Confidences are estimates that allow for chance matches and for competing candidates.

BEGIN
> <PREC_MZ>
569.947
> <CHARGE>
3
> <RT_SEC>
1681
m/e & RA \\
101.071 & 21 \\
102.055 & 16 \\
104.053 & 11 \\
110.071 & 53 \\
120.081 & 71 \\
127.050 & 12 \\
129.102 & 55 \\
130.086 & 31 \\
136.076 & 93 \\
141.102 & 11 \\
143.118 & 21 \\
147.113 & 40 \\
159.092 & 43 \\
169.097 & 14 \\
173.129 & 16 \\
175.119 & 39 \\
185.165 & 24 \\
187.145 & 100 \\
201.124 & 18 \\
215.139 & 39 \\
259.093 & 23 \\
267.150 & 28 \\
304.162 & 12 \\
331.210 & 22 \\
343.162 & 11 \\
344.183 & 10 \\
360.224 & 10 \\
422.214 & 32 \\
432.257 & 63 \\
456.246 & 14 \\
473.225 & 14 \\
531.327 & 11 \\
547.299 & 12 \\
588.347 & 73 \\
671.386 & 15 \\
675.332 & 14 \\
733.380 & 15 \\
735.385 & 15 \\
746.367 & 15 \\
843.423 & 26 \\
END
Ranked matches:
#1 TLEEVTGDQM[Oxidation]GVTGVR [medium, 70%]
#2 TLEEVTGDQM[Oxidation]GVSGLR [very low, 30%]
More than one peptide fits the precursor and some of the fragments.
Neutral mass: 1706.819 Da
Fragment ions (top candidate):
- 101.071: imm. Q
- 102.055: imm. E
- 104.053: imm. M
- 175.119: y(1)+
- 187.145: a(2)+
- 215.139: b(2)+
- 331.210: y(3)+
- 344.183: b(3)+
- 432.257: y(4)+
- 473.225: b(4)+
- 531.327: y(5)+
- 588.347: y(6)+
- 671.386: y(7)-CH4SO+
- 735.385: y(7)+

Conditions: Digestion enzyme: trypsin. Fragmentation type: HCD.